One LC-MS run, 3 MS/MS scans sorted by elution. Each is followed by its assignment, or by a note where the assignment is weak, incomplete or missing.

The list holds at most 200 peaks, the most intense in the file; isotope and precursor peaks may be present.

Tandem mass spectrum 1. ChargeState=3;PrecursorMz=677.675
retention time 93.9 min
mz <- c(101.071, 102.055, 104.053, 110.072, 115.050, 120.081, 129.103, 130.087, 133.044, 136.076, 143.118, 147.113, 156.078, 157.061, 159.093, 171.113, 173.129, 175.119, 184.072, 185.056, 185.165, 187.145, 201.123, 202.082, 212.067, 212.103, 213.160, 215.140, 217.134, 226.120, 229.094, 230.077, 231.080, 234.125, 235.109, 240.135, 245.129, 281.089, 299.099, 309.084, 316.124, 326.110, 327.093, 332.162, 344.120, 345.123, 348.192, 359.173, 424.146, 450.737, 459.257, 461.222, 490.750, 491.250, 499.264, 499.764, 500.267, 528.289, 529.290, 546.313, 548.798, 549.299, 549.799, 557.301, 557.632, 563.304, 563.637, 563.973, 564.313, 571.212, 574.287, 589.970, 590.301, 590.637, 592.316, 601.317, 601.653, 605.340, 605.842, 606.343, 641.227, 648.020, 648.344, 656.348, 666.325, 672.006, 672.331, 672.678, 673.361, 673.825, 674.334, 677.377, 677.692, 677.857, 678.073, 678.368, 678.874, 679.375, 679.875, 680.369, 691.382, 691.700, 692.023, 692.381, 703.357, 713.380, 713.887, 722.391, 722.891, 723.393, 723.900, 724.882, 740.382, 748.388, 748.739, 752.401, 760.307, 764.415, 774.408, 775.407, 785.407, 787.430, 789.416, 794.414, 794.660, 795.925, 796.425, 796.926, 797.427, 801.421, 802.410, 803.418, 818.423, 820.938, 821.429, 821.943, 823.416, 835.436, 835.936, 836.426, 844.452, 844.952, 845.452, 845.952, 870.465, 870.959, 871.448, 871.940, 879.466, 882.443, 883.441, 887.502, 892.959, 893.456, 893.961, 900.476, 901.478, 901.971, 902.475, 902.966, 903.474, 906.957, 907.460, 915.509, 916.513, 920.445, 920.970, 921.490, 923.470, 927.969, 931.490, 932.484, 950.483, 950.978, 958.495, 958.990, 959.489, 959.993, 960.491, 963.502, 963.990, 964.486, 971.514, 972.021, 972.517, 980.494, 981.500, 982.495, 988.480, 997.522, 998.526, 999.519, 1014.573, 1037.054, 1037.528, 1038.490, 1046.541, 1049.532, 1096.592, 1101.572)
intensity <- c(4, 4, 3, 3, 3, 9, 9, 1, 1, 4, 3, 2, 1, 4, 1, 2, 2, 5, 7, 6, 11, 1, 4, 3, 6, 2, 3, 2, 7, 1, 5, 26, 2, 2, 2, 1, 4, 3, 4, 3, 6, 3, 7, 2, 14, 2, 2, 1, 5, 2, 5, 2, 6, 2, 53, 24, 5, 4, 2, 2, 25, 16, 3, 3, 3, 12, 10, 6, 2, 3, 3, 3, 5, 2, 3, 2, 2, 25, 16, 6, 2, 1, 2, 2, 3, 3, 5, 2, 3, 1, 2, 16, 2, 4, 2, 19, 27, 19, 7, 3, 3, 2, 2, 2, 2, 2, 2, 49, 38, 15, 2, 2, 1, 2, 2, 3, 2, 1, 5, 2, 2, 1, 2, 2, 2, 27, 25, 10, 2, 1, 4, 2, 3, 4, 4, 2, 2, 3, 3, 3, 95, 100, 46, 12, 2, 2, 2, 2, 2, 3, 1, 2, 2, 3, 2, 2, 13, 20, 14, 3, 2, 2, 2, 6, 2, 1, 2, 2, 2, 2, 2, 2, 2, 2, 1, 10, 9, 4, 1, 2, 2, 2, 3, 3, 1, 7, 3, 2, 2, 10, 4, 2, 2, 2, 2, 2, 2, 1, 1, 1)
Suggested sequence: NNN(deam)PFSFLVPPQESQRR
Probability correct: 55%
Could also be: NN(deam)NPFSFLVPPQESQRR, probability 40%
Ion assignments for the first candidate: 101.071 is Q immonium, 102.055 is E immonium, 120.081 is F immonium, 175.119 is y1, 185.165 is LV-CO internal, 202.082 is NN(deam)-CO internal, 212.067 is b2-NH3, 213.160 is LV internal, 217.134 is PF-CO internal, 226.120 is PQ internal, 229.094 is b2, 230.077 is NN(deam) internal, 231.080 is NN(deam) internal iso1, 235.109 is FS internal, 245.129 is PF internal, 316.124 is a3, 326.110 is b3-H2O, 327.093 is b3-NH3, 332.162 is PFS internal, 344.120 is b3, 345.123 is b3 iso1, 348.192 is SFL internal, 424.146 is b4-NH3, 450.737 is y7++, 490.750 is y8-NH3++, 491.250 is y8-NH3++ iso1, 499.264 is y8++, 499.764 is y8++ iso1, 500.267 is y8++ iso2, 546.313 is y4, 548.798 is y9++, 549.299 is y9++ iso1, 549.799 is y9++ iso2, 563.304 is y14+++, 563.637 is y14+++ iso1, 563.973 is y14+++ iso2, 571.212 is b5-NH3, 592.316 is PFSFL internal, 605.340 is y10++, 605.842 is y10++ iso1, 606.343 is y10++ iso2, 691.382 is PFSFLV internal, 713.380 is y12-H2O++, 713.887 is y12-H2O++ iso1, 722.391 is y12++, 722.891 is y12++ iso1, 723.393 is y12++ iso2, 723.900 is y12++ iso3, 785.407 is y6-H2O, 795.925 is y13++, 796.425 is y13++ iso1, 796.926 is y13++ iso2, 797.427 is y13++ iso3, 844.452 is y14++, 844.952 is y14++ iso1, 845.452 is y14++ iso2, 845.952 is y14++ iso3, 892.959 is y15-H2O++, 893.456 is y15-NH3++, 893.961 is y15-NH3++ iso1, 900.476 is y7, 901.971 is y15++, 902.475 is y15++ iso1, 920.445 is b16-NH3++, 950.483 is y16-NH3++, 950.978 is y16-NH3++ iso1, 958.990 is y16++, 959.489 is y16++ iso1, 959.993 is y16++ iso2, 960.491 is y16++ iso3, 980.494 is y8-NH3, 981.500 is y8-NH3 iso1, 982.495 is y8-NH3 iso2, 997.522 is y8, 998.526 is y8 iso1, 1096.592 is y9

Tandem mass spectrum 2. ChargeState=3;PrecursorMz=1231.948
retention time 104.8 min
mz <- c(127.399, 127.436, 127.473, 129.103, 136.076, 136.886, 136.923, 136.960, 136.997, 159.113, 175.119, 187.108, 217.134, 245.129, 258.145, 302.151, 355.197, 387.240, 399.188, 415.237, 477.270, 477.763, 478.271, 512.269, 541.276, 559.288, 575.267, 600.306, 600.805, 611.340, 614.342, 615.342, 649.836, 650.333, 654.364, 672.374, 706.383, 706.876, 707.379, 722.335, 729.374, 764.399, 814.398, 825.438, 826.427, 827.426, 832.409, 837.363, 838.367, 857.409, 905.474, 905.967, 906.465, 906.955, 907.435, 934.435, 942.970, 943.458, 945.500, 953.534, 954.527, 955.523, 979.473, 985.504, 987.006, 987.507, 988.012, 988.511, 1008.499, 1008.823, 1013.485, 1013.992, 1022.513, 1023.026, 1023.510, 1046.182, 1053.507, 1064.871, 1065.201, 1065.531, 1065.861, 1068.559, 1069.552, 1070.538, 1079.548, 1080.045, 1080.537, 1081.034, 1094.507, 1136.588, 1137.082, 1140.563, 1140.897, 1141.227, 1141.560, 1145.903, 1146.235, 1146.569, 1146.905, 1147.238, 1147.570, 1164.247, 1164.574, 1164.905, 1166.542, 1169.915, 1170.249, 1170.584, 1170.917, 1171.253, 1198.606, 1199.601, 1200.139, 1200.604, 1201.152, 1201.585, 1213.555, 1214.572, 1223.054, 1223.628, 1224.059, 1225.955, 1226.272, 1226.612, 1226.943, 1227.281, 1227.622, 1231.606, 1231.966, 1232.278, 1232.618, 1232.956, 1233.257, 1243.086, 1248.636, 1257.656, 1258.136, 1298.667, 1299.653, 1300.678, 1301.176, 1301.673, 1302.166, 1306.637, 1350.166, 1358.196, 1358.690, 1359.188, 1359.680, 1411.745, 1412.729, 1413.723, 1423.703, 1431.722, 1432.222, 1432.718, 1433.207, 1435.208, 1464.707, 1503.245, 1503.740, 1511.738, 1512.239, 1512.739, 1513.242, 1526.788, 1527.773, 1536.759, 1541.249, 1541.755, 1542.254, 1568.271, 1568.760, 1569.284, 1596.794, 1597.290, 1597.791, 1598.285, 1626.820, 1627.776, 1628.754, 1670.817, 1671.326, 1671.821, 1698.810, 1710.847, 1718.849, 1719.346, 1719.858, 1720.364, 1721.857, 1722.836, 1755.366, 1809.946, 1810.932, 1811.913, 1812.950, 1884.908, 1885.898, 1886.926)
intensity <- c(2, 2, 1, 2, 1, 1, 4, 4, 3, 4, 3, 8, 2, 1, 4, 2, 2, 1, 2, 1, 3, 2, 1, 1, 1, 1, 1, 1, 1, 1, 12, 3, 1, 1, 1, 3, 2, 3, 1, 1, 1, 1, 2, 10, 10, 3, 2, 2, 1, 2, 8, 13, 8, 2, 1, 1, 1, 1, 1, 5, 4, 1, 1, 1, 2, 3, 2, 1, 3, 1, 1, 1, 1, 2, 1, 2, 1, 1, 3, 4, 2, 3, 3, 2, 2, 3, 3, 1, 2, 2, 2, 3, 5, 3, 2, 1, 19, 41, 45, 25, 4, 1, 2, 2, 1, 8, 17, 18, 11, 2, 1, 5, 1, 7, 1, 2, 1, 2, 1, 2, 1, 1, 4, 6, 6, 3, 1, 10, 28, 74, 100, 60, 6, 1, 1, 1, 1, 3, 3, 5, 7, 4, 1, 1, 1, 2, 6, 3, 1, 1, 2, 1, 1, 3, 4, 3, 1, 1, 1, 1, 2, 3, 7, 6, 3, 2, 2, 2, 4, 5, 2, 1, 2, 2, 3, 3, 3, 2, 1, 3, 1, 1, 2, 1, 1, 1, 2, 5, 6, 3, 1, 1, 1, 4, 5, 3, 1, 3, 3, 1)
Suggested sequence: SVAPFGLC(cam)FN(deam)SNKINAYPSVDLVMDKPNGPVWR
Probability correct: 85%
Could also be: SVAPFGLC(cam)FNSN(deam)KINAYPSVDLVMDKPNGPVWR, probability 5%
Ion assignments for the first candidate: 136.076 is Y immonium, 159.113 is a2, 175.119 is y1, 187.108 is b2, 217.134 is PF-CO internal, 245.129 is PF internal, 258.145 is b3, 302.151 is PFG internal, 355.197 is b4, 399.188 is PSVD internal, 415.237 is VAPF internal, 477.270 is y8++, 541.276 is b6-H2O, 559.288 is b6, 575.267 is PFGLC(cam) internal, 600.306 is y10++, 600.805 is y10++ iso1, 611.340 is PSVDLV internal, 614.342 is y5, 615.342 is y5 iso1, 649.836 is y11++, 650.333 is y11++ iso1, 654.364 is b7-H2O, 672.374 is b7, 706.383 is y12++, 722.335 is PFGLC(cam)F internal, 814.398 is b8-H2O, 825.438 is y7, 832.409 is b8, 905.474 is y16++, 934.435 is b17-NH3++, 942.970 is b17++, 953.534 is y8, 979.473 is b9, 987.006 is y17++, 987.507 is y17++ iso1, 988.012 is y17++ iso2, 988.511 is y17++ iso3, 1022.513 is y18++, 1068.559 is y9, 1070.538 is y19-H2O++, 1079.548 is y19++, 1080.045 is y19++ iso1, 1094.507 is b10, 1146.235 is y30+++, 1146.569 is y30+++ iso1, 1146.905 is y30+++ iso2, 1147.238 is y30+++ iso3, 1169.915 is y31+++, 1170.249 is y31+++ iso1, 1170.584 is y31+++ iso2, 1170.917 is y31+++ iso3, 1198.606 is b22++, 1199.601 is y10, 1200.139 is y21++, 1200.604 is y10 iso1, 1225.955 is parent-H2O+++, 1226.272 is parent-NH3+++, 1226.612 is parent-NH3+++ iso1, 1226.943 is parent-NH3+++ iso2, 1227.281 is parent-NH3+++ iso3, 1248.636 is y22-NH3++, 1298.667 is y11, 1300.678 is y23++, 1301.176 is y23++ iso1, 1301.673 is y23++ iso2, 1302.166 is y23++ iso3, 1358.196 is y24++, 1358.690 is y24++ iso1, 1359.188 is y24++ iso2, 1359.680 is y24++ iso3, 1411.745 is y12, 1431.722 is y25++, 1432.222 is y25++ iso1, 1432.718 is y25++ iso2, 1433.207 is y25++ iso3, 1435.208 is b26++, 1503.245 is y26-NH3++, 1503.740 is y26-NH3++ iso1, 1511.738 is y26++, 1512.239 is y26++ iso1, 1512.739 is y26++ iso2, 1513.242 is y26++ iso3, 1526.788 is y13, 1536.759 is b14, 1568.271 is y27++, 1568.760 is y27++ iso1, 1569.284 is b29++, 1596.794 is y28++, 1597.290 is y28++ iso1, 1597.791 is y28++ iso2, 1598.285 is y28++ iso3, 1718.849 is y30++, 1719.346 is y30++ iso1, 1719.858 is y30++ iso2, 1720.364 is y30++ iso3, 1721.857 is b16, 1809.946 is y16, 1884.908 is b17, 1885.898 is b17 iso1

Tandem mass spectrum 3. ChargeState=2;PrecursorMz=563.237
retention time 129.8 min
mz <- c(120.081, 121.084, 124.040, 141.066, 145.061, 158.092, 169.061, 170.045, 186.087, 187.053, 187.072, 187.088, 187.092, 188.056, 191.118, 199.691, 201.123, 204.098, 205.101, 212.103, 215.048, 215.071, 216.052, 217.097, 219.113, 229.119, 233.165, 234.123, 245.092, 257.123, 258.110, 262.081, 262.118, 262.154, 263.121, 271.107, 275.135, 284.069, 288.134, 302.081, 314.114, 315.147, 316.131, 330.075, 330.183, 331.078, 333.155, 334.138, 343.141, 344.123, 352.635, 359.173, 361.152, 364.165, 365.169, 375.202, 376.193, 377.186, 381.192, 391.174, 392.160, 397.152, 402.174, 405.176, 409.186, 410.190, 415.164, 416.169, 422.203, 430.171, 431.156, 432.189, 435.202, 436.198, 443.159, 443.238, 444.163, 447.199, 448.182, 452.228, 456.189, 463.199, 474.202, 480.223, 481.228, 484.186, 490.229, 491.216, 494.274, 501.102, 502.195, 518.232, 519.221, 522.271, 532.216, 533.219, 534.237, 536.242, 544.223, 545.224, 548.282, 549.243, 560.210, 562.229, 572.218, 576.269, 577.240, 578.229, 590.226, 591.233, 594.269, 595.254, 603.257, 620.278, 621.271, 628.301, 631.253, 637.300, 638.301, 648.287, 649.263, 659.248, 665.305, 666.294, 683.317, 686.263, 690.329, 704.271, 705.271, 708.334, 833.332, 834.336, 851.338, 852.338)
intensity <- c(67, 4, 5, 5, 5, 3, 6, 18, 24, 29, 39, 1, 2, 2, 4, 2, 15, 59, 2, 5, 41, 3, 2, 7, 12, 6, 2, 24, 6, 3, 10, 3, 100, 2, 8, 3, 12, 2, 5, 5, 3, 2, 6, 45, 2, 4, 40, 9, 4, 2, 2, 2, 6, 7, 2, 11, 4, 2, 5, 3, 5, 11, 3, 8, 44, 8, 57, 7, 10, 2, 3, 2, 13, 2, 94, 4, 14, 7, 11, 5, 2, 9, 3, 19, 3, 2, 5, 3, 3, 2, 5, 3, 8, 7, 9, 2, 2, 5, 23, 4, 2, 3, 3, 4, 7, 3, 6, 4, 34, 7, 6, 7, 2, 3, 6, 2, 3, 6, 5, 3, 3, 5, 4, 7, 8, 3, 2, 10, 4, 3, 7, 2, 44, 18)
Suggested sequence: C(pyrocam)ADLFNFANA
Probability correct: 75%
Could also be: anything else, probability 25%
Ion assignments: 120.081 is F immonium, 121.084 is F immonium iso1, 186.087 is y2-H2O, 187.053 is a2, 187.072 is y2-NH3, 191.118 is FA-CO internal, 201.123 is DL-CO internal, 204.098 is y2, 205.101 is y2 iso1, 215.048 is b2, 216.052 is b2 iso1, 219.113 is FA internal, 229.119 is DL internal, 234.123 is FN-CO internal, 257.123 is y3-H2O, 258.110 is y3-NH3, 262.118 is FN internal, 263.121 is FN internal iso1, 275.135 is y3, 302.081 is a3, 330.075 is b3, 331.078 is b3 iso1, 333.155 is NFA internal, 375.202 is LFN internal, 405.176 is y4-NH3, 409.186 is FNF internal, 410.190 is FNF internal iso1, 415.164 is a4, 416.169 is a4 iso1, 422.203 is y4, 443.159 is b4, 444.163 is b4 iso1, 447.199 is NFAN internal, 480.223 is FNFA internal, 481.228 is FNFA internal iso1, 490.229 is DLFN internal, 519.221 is y5-NH3, 522.271 is LFNF internal, 536.242 is y5, 562.229 is a5, 572.218 is b5-H2O, 590.226 is b5, 591.233 is b5 iso1, 666.294 is y6-NH3, 683.317 is y6, 686.263 is b6-H2O, 704.271 is b6, 705.271 is b6 iso1, 833.332 is b7-H2O, 834.336 is b7-H2O iso1, 851.338 is b7, 852.338 is b7 iso1

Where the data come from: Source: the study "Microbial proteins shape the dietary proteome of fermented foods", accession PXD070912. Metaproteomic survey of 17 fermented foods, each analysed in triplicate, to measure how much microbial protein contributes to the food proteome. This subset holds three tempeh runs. Sample conditions: material: tempeh; extract: SDS lysate, S-Trap tryptic peptides. Proteolysis: trypsin. The instrument was Orbitrap Exploris 480, and the fragmentation method was HCD.